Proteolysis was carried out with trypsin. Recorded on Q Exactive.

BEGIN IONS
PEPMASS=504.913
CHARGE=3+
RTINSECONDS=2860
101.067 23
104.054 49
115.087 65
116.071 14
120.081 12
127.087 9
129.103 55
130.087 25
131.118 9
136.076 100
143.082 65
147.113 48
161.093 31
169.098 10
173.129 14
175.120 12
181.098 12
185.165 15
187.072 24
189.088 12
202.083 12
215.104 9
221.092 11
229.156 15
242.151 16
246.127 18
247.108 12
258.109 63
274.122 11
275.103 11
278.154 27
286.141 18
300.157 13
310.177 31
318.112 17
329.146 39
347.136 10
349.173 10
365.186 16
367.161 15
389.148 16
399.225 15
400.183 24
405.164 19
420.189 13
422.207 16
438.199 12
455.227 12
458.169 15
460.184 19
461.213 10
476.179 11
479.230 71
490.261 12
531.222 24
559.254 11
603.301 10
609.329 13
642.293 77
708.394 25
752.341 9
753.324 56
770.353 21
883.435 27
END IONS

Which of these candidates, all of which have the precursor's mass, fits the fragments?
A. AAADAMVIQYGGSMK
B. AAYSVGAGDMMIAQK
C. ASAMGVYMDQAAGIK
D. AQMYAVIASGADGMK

A = AAADAMVIQYGGSMK. Series b and y, matched ions: 12 for A, 2 for B, 1 for C and 2 for D.

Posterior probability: 0.99
Fragment annotation:
- y1, 147.11
- y2, 278.15
- y3, 365.19
- y4, 422.21
- y5, 479.23
- y6, 642.29
- y7, 770.35
- y8, 883.44
- b2, 143.08
- b4, 329.15
- b5, 400.18
- b6, 531.22
- y1-18, 129.10
- y1-17, 130.09
- y7-18, 752.34
- y7-17, 753.32
- a2, 115.09
- int. AD, 187.07
- int. GGS, 202.08
- int. YG, 221.09
- int. IQ, 242.15
- int. AAD, 258.11
- int. DAM, 318.11
- int. ADAM, 389.15
- imm(M), 104.05
- imm(Y), 136.08